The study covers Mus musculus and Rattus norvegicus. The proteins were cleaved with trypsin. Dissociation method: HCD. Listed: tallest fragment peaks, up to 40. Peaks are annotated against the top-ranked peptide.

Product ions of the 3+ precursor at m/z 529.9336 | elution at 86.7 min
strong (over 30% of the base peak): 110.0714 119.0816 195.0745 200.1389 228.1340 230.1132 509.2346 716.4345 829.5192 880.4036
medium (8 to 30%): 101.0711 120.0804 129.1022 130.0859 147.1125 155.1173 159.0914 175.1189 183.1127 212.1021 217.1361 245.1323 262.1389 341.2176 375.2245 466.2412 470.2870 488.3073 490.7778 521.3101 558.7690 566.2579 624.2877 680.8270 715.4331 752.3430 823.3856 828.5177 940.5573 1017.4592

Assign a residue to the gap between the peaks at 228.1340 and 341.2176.
Observed 113.0836, residue mass 113.0841, matched to leucine or isoleucine (L/I).

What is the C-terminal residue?
The residue is arginine (R).

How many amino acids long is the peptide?
The peptide is 13 residues long.

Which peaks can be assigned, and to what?
y1 +R at 175.1189 | y5 at 752.3430 | y6 +A at 823.3856 | y7 +G at 880.4036 | y8 +H at 1017.4592 | y8^2 at 509.2346 | y9^2 +V at 558.7690 | y10^2 +M at 624.2877 | y11^2 +L at 680.8270 | b2 +NL at 228.1340 | b3 +L at 341.2176 | a2 at 200.1389 | int(LM-CO) at 217.1361 | int(LM) at 245.1323 | H immonium at 110.0714 | W immonium at 159.0914

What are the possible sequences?
1. NLLMVHGAWNYNR | 99%

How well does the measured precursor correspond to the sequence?
The mass error is +0.9 ppm, as the calculated m/z is 529.9331.